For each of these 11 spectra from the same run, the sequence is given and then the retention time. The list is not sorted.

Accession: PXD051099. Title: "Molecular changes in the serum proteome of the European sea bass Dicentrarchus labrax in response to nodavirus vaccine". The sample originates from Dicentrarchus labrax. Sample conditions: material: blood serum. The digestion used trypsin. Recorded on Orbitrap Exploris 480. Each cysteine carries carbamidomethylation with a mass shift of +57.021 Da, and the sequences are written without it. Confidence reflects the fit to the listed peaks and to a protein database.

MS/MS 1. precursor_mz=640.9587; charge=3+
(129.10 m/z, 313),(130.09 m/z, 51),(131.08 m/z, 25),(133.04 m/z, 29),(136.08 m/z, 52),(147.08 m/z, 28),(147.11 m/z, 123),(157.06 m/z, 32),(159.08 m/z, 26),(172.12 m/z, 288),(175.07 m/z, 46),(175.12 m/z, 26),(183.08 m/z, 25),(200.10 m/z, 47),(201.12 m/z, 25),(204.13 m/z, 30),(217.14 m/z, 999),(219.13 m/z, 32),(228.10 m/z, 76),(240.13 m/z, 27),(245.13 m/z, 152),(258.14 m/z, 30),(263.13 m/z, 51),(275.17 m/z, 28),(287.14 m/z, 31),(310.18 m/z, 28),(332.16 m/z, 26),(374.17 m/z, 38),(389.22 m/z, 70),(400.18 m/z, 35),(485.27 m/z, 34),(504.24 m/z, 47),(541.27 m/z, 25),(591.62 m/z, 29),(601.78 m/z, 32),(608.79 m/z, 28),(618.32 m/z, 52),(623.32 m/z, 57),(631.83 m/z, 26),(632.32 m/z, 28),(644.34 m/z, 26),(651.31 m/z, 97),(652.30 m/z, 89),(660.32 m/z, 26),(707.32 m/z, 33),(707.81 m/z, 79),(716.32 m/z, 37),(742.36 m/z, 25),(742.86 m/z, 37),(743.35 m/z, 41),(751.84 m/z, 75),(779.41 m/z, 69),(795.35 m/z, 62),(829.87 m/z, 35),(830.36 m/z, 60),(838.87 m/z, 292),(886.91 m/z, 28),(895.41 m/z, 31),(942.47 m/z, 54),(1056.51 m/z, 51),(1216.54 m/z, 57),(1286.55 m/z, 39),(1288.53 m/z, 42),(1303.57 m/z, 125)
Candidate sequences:
* MISSAQSCNYKFDNQK	99%
Assigned peaks:
y1-H2O	129.10
y1-NH3	130.09
internal-SA-CO	131.08
imm. C(cam)	133.04
imm. Y	136.08
internal-SS-CO	147.08
y1	147.11
internal-SS-H2O	157.06
internal-SA	159.08
internal-SS	175.07
internal-AQ	200.10
internal-IS	201.12
a2	217.14
b2	245.13
y2-NH3	258.14
y2	275.17
internal-SAQ	287.14
b3	332.16
internal-SSAQ	374.17
y3	389.22
y4	504.24
y5	651.31
y10++	652.30
y11-H2O++	707.32
y11-NH3++	707.81
y11++	716.32
y12++	751.84
y6	779.41
y13++	795.35
y14-H2O++	829.87
y14-NH3++	830.36
y14++	838.87
y15++	895.41
y7	942.47
y8	1056.51
y9	1216.54
y10-NH3	1286.55
y10	1303.57
Eluted at 29.4 min

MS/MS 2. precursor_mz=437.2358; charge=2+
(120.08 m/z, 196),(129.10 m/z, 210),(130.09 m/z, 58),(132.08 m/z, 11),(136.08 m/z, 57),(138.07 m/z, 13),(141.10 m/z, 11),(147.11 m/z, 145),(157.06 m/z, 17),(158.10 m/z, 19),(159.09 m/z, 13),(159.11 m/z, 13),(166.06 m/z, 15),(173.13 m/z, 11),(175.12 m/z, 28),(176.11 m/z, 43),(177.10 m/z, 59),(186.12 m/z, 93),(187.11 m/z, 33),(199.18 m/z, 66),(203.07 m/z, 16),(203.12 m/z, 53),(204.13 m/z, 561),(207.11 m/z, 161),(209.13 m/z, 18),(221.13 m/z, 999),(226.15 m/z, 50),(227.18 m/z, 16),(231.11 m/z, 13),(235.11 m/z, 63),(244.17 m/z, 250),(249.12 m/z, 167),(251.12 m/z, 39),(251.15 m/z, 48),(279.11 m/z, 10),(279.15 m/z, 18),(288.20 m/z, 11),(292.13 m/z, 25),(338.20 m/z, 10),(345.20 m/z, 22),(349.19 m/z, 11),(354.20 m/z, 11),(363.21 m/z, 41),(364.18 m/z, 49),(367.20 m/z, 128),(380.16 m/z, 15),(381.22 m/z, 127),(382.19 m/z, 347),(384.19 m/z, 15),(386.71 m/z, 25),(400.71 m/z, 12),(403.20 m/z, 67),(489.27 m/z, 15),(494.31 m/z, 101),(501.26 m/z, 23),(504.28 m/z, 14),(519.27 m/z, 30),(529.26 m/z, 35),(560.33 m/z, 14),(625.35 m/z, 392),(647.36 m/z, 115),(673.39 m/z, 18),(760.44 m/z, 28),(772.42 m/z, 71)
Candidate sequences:
* TFMIHPK	99%
Assigned peaks:
imm. F	120.08
y1-H2O	129.10
y1-NH3	130.09
y1	147.11
a2	221.13
y2-H2O	226.15
b2-H2O	231.11
y2	244.17
b2	249.12
internal-IH	251.15
y3-H2O	363.21
b3	380.16
y3	381.22
internal-MIH	382.19
y6++	386.71
y4	494.31
internal-FMIH	529.26
y5	625.35
y6	772.42
Eluted at 26.1 min

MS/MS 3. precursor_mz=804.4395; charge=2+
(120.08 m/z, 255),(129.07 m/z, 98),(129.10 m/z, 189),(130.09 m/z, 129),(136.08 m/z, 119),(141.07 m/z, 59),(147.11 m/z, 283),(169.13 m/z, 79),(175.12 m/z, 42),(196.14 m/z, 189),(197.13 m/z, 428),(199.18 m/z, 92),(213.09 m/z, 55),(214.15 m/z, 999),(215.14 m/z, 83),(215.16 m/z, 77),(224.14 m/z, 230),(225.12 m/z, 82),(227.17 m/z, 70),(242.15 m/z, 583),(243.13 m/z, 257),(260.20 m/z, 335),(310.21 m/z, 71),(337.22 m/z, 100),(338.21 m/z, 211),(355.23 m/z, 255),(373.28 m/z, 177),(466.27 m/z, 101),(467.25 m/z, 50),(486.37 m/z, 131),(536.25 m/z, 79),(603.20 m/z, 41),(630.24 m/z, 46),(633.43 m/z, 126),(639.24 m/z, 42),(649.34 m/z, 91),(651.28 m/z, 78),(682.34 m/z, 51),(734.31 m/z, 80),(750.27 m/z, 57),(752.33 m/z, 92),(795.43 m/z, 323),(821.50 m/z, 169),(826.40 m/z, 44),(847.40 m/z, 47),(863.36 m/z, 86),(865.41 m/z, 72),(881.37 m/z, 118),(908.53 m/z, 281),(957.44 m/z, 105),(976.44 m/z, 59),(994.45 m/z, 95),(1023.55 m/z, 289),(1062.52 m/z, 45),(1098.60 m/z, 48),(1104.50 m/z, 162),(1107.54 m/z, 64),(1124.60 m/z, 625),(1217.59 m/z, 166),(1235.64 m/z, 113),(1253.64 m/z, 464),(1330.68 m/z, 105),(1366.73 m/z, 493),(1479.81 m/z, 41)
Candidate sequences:
* QLLETDSGMFLILK	99%
Assigned peaks:
imm. F	120.08
y1-H2O	129.10
y1-NH3	130.09
y1	147.11
internal-LL-CO	199.18
a2	214.15
b2-H2O	224.14
b2-NH3	225.12
internal-LL	227.17
b2	242.15
internal-LE	243.13
y2	260.20
b3-H2O	337.22
b3-NH3	338.21
b3	355.23
y3	373.28
b4-H2O	466.27
b4-NH3	467.25
y4	486.37
y5	633.43
b6-H2O	682.34
precursor-H2O++	795.43
y7	821.50
b8-H2O	826.40
y8	908.53
b9-H2O	957.44
y9	1023.55
b10-H2O	1104.50
y10	1124.60
b11-H2O	1217.59
y11-H2O	1235.64
y11	1253.64
b12-H2O	1330.68
y12	1366.73
y13	1479.81
Eluted at 93.7 min

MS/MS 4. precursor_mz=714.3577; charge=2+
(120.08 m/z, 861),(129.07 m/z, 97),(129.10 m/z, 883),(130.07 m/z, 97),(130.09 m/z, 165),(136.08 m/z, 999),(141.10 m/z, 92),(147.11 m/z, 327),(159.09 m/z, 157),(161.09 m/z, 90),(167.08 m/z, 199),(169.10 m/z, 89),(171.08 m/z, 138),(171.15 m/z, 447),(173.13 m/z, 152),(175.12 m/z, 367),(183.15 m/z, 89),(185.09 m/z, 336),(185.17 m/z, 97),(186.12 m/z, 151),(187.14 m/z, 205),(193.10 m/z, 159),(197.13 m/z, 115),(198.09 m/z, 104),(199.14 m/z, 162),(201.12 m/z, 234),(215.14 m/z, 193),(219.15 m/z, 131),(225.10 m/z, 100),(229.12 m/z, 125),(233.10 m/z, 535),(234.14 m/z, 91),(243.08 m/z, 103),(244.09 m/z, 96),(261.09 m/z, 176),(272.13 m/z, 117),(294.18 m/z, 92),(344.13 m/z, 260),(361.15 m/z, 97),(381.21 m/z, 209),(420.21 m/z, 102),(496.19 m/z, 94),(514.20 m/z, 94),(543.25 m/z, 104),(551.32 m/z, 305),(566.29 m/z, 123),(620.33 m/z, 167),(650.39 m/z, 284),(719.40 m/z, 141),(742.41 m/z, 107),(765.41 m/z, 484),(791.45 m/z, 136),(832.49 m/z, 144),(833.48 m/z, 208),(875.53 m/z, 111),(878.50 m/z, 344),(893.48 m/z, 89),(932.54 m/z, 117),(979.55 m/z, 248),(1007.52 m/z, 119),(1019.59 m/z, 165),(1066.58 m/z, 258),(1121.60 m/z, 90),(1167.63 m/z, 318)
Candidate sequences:
* EMTSTIDVGLSFK	99%
Assigned peaks:
imm. F	120.08
y1-H2O	129.10
y1-NH3	130.09
y1	147.11
a2	233.10
b2-H2O	243.08
b2	261.09
internal-DVG	272.13
y2	294.18
b3-H2O	344.13
y3	381.21
y5	551.32
y6	650.39
y7	765.41
y8	878.50
y9	979.55
y10	1066.58
y11	1167.63
Likely also present: EGGYSVIVSIGESK (2+, m/z 712.87): y2 234.14, b3 244.09, y4 420.21, y6 620.33, y7 719.40
Eluted at 96.4 min

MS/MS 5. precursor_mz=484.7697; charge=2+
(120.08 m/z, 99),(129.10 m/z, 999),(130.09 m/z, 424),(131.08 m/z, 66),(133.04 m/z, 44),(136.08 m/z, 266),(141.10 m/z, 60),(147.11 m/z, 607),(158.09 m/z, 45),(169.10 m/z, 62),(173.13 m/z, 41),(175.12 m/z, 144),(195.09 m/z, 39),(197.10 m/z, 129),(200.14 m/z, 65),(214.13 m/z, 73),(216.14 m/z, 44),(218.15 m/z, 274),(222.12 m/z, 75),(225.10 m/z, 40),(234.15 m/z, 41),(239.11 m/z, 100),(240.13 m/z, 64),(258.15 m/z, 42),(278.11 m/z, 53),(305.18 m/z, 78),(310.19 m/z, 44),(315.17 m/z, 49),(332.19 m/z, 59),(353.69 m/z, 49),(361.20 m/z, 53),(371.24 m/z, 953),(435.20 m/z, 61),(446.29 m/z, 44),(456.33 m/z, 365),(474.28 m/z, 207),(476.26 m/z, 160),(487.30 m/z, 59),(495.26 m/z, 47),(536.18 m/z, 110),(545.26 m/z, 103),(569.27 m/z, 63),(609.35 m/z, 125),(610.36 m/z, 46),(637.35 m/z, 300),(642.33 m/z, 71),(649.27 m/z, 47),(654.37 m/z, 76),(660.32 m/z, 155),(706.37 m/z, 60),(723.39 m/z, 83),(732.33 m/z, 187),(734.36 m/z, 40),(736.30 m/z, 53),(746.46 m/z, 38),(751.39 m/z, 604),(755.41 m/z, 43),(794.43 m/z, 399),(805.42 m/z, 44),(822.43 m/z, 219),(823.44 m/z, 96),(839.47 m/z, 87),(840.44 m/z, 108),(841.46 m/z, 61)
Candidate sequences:
* GRIFYNAK	99%
Assigned peaks:
imm. F	120.08
y1-H2O	129.10
y1-NH3	130.09
imm. Y	136.08
y1	147.11
b2-NH3	197.10
y2-H2O	200.14
b2	214.13
y2	218.15
b3-NH3	310.19
y3-NH3	315.17
y3	332.19
a4	446.29
b4	474.28
y4	495.26
a5	609.35
b5	637.35
y5	642.33
a6	723.39
b6-NH3	734.36
b6	751.39
y6	755.41
a7	794.43
b7	822.43
Eluted at 22.3 min

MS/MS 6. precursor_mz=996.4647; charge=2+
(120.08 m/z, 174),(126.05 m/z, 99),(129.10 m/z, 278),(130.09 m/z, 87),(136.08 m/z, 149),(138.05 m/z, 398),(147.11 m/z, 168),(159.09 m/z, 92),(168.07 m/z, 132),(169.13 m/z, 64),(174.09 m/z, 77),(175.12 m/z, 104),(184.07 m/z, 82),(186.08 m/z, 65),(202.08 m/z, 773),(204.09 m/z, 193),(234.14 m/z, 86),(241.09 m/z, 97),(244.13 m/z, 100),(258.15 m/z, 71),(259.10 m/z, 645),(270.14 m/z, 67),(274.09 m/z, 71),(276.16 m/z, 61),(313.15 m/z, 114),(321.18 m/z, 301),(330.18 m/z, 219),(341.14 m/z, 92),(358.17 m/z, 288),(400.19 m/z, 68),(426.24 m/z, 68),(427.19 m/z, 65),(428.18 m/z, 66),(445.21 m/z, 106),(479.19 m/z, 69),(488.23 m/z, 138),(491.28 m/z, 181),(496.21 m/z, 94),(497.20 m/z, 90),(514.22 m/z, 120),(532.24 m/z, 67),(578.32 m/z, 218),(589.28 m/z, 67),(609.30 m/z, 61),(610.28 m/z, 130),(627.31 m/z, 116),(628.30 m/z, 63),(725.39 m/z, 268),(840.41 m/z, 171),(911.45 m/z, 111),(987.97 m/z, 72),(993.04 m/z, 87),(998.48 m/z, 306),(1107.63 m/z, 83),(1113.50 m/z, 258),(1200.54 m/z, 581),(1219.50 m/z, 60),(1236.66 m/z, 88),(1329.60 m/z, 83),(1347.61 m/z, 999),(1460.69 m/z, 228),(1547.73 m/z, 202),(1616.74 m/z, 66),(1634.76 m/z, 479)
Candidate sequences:
* NSGVSSIFSDSADFSGISSK	99%
Assigned peaks:
imm. F	120.08
y1-H2O	129.10
y1-NH3	130.09
y1	147.11
a2	174.09
b2-H2O	184.07
b2	202.08
y2	234.14
b3-H2O	241.09
internal-SGV	244.13
internal-SGI	258.15
b3	259.10
y3	321.18
a4	330.18
b4-NH3	341.14
b4	358.17
b5-NH3	428.18
b5	445.21
y5	491.28
b6-H2O	514.22
b6	532.24
y6	578.32
b7-H2O	627.31
b7-NH3	628.30
y7	725.39
y8	840.41
y9	911.45
y10	998.48
y11	1113.50
y12	1200.54
y13-H2O	1329.60
y13	1347.61
y14	1460.69
y15	1547.73
y16-H2O	1616.74
y16	1634.76
Eluted at 78.6 min

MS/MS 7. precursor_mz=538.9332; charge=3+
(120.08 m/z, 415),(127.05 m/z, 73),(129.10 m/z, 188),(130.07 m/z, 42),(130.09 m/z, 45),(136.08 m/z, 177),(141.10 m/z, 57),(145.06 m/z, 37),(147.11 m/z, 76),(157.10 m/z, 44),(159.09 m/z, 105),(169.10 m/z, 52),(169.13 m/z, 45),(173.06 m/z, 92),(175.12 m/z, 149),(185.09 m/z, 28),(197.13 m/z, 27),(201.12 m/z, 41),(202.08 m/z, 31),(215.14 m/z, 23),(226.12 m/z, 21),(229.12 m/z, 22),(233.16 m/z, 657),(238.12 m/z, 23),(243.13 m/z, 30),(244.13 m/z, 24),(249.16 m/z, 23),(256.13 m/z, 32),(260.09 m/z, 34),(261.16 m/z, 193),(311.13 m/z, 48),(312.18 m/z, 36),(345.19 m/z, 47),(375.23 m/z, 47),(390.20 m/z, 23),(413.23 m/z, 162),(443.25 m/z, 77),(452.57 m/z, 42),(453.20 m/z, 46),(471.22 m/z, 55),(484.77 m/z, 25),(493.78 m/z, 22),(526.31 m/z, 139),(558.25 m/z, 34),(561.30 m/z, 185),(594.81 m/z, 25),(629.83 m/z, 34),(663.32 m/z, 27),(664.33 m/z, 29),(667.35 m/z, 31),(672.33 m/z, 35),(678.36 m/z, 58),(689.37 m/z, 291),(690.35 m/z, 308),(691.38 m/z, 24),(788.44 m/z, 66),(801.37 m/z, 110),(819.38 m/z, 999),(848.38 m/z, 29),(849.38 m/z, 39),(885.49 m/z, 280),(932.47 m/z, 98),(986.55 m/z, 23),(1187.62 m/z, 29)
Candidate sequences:
* GDSPASNTPVYITHR	99%
Assigned peaks:
imm. Y	136.08
a2	145.06
b2	173.06
y1	175.12
internal-SPA-H2O	238.12
internal-SPA	256.13
b3	260.09
y2	312.18
y5++	345.19
y3	413.23
y7++	443.25
y12+++	452.57
internal-PASNT	471.22
y8-H2O++	484.77
y8++	493.78
y4	526.31
y11++	629.83
y12++	678.36
y5	689.37
y6	788.44
y7	885.49
y8	986.55
y10	1187.62
Eluted at 30.9 min

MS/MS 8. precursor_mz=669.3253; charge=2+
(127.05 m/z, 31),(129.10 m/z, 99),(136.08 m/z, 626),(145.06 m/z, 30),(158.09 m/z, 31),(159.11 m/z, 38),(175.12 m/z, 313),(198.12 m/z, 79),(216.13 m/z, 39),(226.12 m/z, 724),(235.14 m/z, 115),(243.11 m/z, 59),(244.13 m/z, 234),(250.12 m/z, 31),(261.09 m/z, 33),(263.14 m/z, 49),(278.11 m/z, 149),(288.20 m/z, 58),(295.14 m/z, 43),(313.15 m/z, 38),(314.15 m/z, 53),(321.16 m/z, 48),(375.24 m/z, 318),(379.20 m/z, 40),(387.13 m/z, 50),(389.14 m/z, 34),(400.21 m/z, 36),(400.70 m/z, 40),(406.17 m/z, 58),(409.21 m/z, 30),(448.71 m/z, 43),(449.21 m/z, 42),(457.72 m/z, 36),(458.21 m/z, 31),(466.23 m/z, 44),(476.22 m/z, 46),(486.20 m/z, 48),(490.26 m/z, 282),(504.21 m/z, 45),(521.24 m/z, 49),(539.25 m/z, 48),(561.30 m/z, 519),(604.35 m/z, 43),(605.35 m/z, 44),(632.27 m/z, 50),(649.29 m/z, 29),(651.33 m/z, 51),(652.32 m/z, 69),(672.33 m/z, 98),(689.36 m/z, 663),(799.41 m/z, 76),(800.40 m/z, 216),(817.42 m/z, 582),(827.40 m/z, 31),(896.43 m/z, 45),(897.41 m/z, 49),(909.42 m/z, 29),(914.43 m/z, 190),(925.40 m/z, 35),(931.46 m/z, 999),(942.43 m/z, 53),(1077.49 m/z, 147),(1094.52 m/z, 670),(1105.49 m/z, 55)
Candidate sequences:
* GSVYNQQADSIR	99%
Assigned peaks:
b2-H2O	127.05
imm. Y	136.08
b2	145.06
y1-NH3	158.09
y1	175.12
a3	216.13
b3-H2O	226.12
internal-VY-CO	235.14
internal-NQ	243.11
b3	244.13
internal-YN-CO	250.12
internal-VY	263.14
internal-YN	278.11
y2	288.20
y3	375.24
y7-H2O++	400.21
internal-YNQ	406.17
y7++	409.21
y8-NH3++	457.72
y8++	466.23
y4	490.26
b5-NH3	504.21
b5	521.24
y9-NH3++	539.25
y5	561.30
b6-NH3	632.27
b6	649.29
y6-NH3	672.33
y6	689.36
y7-H2O	799.41
y7-NH3	800.40
y7	817.42
y8-NH3	914.43
y8	931.46
y9-NH3	1077.49
y9	1094.52
Eluted at 27.8 min

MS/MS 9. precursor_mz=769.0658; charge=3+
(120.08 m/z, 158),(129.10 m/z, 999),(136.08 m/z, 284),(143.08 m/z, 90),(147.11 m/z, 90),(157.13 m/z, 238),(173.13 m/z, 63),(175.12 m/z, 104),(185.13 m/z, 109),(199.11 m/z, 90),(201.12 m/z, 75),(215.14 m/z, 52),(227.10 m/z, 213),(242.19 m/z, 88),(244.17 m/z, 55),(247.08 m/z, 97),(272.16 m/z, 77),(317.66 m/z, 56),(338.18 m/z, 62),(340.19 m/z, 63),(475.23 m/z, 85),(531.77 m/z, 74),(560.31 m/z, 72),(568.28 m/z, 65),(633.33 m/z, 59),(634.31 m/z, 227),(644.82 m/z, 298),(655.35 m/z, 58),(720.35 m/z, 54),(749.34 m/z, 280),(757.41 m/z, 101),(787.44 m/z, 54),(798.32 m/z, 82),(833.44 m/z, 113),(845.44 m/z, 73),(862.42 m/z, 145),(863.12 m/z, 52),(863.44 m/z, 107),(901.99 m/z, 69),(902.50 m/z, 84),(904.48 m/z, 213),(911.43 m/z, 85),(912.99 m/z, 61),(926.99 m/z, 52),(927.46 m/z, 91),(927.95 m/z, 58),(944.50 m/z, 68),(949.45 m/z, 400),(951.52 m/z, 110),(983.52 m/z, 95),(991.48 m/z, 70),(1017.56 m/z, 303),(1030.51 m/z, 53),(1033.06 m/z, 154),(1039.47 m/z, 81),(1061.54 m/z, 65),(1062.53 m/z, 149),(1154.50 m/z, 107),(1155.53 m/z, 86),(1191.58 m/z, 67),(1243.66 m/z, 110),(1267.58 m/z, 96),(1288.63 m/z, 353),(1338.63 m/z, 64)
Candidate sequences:
* ALSLDKEFIPEISLDGNKCR	99%
Assigned peaks:
imm. F	120.08
a2	157.13
internal-LS-CO	173.13
y1	175.12
b2	185.13
internal-PE-CO	199.11
internal-LS	201.12
internal-PE	227.10
a3	244.17
b3	272.16
y5++	317.66
internal-IPE	340.19
y8++	475.23
y9++	531.77
y5	634.31
y11++	644.82
y6	749.34
b7	757.41
y7	862.42
b8	904.48
y8	949.45
b9	1017.56
y9	1062.53
y10	1191.58
b11	1243.66
y11	1288.63
Eluted at 70.9 min

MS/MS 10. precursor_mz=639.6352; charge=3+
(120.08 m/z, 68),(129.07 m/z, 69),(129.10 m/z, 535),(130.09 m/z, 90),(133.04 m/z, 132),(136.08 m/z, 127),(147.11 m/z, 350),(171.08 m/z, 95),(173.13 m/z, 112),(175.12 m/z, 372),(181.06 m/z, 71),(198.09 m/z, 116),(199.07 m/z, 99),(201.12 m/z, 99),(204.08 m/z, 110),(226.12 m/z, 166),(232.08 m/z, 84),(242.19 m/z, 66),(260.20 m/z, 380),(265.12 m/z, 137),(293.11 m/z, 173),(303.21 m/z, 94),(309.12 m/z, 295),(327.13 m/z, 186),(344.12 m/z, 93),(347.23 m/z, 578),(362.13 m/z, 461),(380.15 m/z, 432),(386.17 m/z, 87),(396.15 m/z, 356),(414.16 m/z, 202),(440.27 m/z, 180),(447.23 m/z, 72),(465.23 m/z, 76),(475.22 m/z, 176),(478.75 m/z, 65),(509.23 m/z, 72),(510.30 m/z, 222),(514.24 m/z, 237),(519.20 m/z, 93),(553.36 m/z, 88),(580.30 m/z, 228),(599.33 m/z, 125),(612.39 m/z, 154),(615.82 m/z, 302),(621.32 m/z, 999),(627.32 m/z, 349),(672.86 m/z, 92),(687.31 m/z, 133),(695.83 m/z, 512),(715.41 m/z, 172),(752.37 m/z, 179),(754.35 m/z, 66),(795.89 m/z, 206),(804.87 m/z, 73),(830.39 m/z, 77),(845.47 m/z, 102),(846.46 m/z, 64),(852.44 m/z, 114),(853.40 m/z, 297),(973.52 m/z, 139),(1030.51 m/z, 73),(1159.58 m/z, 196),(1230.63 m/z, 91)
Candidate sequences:
* (pyro)-QSQSLCAGEQEYIHKR	99%
Assigned peaks:
imm. C(cam)	133.04
imm. Y	136.08
a2	171.08
y1	175.12
b2-H2O	181.06
b2	199.07
y2	303.21
b3-H2O	309.12
b3	327.13
a4	386.17
b4-H2O	396.15
b4	414.16
y3	440.27
y7-NH3++	478.75
b5-H2O	509.23
y4	553.36
y9++	580.30
y10++	615.82
y11++	695.83
y12++	752.37
y13++	795.89
y6	845.47
y7	973.52
y9	1159.58
y10	1230.63
Eluted at 36.0 min

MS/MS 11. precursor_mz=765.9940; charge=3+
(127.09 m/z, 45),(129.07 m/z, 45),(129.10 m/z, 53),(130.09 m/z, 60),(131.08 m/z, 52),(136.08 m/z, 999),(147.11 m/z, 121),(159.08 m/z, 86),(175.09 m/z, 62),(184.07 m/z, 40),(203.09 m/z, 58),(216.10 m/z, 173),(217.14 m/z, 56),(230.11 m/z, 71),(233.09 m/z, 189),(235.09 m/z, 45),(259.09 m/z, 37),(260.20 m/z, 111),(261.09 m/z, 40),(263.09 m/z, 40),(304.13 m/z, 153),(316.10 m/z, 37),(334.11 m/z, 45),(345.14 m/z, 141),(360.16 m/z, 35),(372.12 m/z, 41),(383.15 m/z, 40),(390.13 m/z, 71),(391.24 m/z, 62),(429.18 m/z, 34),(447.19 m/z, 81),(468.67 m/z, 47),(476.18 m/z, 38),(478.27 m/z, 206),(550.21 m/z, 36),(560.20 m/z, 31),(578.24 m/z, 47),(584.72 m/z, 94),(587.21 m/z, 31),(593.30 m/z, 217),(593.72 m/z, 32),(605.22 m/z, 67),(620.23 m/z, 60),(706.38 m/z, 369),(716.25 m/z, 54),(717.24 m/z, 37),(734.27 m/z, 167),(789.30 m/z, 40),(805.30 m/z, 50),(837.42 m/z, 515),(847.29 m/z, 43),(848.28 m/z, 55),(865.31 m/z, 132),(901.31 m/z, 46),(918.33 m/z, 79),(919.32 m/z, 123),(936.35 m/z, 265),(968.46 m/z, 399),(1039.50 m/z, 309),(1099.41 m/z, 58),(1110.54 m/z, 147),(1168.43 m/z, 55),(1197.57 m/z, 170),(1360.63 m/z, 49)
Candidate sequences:
* TNEMEEMAYSAAMMIDSMLK	99%
Assigned peaks:
y1-H2O	129.10
y1-NH3	130.09
internal-SA-CO	131.08
imm. Y	136.08
y1	147.11
internal-SA	159.08
internal-MA-CO	175.09
internal-MA	203.09
b2	216.10
internal-SAA	230.11
internal-MM-CO	235.09
internal-EE	259.09
y2	260.20
internal-EM	261.09
internal-MM	263.09
internal-DSM-H2O	316.10
internal-DSM	334.11
b3	345.14
internal-MID	360.16
internal-EME-H2O	372.12
internal-EME	390.13
y3	391.24
b4	476.18
y4	478.27
y5	593.30
b5	605.22
y6	706.38
b6-H2O	716.25
b6-NH3	717.24
b6	734.27
y7	837.42
b7-H2O	847.29
b7-NH3	848.28
b7	865.31
b8-H2O	918.33
b8-NH3	919.32
b8	936.35
y8	968.46
y9	1039.50
b9	1099.41
y10	1110.54
b10-H2O	1168.43
y11	1197.57
y12	1360.63
Eluted at 100.1 min